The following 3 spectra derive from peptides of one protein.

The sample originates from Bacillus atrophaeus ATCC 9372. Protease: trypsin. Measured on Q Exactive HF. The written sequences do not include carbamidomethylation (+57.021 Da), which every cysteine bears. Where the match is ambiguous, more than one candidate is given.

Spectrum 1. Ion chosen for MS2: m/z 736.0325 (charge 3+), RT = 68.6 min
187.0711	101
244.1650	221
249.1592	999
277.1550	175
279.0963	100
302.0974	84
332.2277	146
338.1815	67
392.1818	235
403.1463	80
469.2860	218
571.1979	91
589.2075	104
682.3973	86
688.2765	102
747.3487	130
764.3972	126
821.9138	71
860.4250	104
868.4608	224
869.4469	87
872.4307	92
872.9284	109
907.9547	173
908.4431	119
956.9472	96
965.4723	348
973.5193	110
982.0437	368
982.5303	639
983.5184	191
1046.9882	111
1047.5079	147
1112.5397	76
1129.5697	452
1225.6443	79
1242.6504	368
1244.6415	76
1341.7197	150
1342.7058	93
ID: LYDATDGEVLFNGENVHGKK (firm, 99%)
Identified fragments:
187.0711 int. DA
249.1592 a2
277.1550 b2
279.0963 int. YD
302.0974 int. DGE
332.2277 y3
392.1818 b3
403.1463 int. DATD
469.2860 y4
682.3973 y6
764.3972 y14++
821.9138 y15++
868.4608 y8
872.4307 y16++
872.9284 y16++ M+1
907.9547 y17++
956.9472 y18-NH3++
965.4723 y18++
1046.9882 y19++
1112.5397 y10-NH3
1129.5697 y10
1225.6443 y11-NH3
1242.6504 y11
1341.7197 y12

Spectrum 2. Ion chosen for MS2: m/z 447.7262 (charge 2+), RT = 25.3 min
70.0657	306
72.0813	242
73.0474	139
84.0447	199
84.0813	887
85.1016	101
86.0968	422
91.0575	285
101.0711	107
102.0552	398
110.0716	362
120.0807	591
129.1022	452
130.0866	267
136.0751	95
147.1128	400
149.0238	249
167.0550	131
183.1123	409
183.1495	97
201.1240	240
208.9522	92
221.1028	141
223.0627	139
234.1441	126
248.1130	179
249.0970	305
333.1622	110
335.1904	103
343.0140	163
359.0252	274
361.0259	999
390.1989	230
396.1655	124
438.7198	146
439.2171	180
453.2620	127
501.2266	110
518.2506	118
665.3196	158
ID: QHFFTSK (firm, 98%)
Identified fragments:
84.0447 imm Q-NH3
84.0813 imm K-NH3
101.0711 a1
110.0716 imm H
120.0807 imm F
129.1022 y1-H2O
130.0866 y1-NH3
147.1128 y1
234.1441 y2
248.1130 b2-H2O
249.0970 b2-NH3
335.1904 y3
396.1655 b3-NH3
438.7198 prec-H2O++
439.2171 prec-NH3++

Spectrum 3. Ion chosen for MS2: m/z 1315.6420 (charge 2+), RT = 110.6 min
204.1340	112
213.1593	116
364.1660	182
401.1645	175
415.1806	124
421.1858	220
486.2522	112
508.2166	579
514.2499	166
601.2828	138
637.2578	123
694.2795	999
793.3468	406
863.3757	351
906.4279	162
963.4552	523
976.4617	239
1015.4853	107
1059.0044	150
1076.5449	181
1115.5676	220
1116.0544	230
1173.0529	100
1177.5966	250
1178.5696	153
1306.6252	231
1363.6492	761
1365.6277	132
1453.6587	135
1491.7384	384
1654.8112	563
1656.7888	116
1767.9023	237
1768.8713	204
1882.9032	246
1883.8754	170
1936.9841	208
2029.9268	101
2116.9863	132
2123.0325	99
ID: AVDDLSFDIYKGETLGLVGESGCGK (firm, 99%)
Identified fragments:
204.1340 y2
213.1593 int. LV
364.1660 y3
401.1645 b4
421.1858 y4
486.2522 a5
508.2166 y5
514.2499 b5
601.2828 b6
637.2578 y6
694.2795 y7
793.3468 y8
863.3757 b8
906.4279 y9
963.4552 y10
976.4617 b9
1015.4853 y19++
1059.0044 y20++
1076.5449 y11
1115.5676 y21++
1173.0529 y22++
1177.5966 y12
1306.6252 y13
1363.6492 y14
1453.6587 b13
1491.7384 y15
1654.8112 y16
1767.9023 y17
1882.9032 y18
1936.9841 b18
2116.9863 y20
2123.0325 b20

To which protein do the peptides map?
Oligopeptide ABC transporter ATP-binding protein (BATR1942_03370, A0ABN3Z9S8).

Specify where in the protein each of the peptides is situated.
QHFFTSK (13-19), AVDDLSFDIYKGETLGLVGESGCGK (24-48), LYDATDGEVLFNGENVHGKK (58-77).

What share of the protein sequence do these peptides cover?
52 of 305 residues, which is 17%.